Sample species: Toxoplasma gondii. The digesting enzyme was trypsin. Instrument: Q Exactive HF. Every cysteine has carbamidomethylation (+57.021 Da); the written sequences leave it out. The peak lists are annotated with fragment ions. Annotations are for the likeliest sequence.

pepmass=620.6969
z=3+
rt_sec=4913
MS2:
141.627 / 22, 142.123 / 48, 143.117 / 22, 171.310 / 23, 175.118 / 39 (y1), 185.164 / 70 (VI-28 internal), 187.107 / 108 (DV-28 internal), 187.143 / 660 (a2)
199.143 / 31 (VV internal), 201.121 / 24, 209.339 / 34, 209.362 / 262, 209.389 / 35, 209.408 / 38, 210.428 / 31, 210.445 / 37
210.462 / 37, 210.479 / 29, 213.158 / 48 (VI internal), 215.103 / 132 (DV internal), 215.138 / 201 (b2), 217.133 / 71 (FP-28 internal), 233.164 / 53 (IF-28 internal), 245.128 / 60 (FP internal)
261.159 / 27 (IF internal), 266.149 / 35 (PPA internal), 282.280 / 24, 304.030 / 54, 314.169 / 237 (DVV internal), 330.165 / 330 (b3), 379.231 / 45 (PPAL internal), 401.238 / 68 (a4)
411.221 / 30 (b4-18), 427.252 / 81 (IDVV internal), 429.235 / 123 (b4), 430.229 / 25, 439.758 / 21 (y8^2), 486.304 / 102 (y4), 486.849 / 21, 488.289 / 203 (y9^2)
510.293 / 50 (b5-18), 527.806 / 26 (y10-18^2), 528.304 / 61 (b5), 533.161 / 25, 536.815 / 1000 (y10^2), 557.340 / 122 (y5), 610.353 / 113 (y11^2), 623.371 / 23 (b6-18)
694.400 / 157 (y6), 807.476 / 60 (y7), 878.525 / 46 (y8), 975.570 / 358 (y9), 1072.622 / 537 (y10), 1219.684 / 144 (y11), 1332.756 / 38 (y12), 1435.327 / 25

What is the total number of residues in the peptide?
The peptide has 17 residues.

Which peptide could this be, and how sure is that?
TIDVVIFPPALHAPLTR
How sure: confident, 99%

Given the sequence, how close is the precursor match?
From the calculated m/z, 620.6962, an error of +1.1 ppm follows.

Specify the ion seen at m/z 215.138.
m/z 215.138, ion b2, the first 2 residues (TI), charge 1+.

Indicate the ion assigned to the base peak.
m/z 536.815 is assigned as y10^2, that is, the last 10 residues (PPALHAPLTR), charge 2+.

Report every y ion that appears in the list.
y1, y4, y5, y6, y7, y8, y9, y10, y11 and y12.